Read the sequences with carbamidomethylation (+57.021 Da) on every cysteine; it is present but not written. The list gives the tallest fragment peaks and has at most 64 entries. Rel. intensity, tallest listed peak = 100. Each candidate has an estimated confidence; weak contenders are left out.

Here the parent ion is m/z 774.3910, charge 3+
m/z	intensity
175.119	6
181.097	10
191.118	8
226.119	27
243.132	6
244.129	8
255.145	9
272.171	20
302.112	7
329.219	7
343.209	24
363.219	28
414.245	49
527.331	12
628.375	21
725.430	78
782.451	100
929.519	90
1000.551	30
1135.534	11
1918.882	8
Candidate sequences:
1. ATALETSAAGFDWAFGPTLAAPR	very high, 99%
Mods: none; Precursor error: +1.0 ppm; Intensity explained: 94%; Bond coverage: 12 of 22; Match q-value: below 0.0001; Protein's organism: Caulobacter vibrioides
Annotated peaks: 782.451 [y8], 929.519 [y9], 725.430 [y7], 414.245 [y4], 1000.551 [y10], 363.219 [y7++], 226.119 [b3-H2O], 343.209 [y3], 628.375 [y6], 272.171 [y2], 527.331 [y5], 1135.534 [b12], 255.145 [y2-NH3], 244.129 [b3], 302.112 [int DW], 175.119 [y1], 243.132 [int LE]

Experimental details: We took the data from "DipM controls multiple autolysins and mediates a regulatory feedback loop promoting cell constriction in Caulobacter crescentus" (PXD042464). The sample was prepared from Caulobacter vibrioides. Sample conditions: strain: NA1000 derivative; material: cells; extract: anti-FLAG co-immunoprecipitation after formaldehyde crosslinking. Digestion of the proteins employed trypsin. The instrument was Q Exactive Plus, and the fragmentation method was HCD.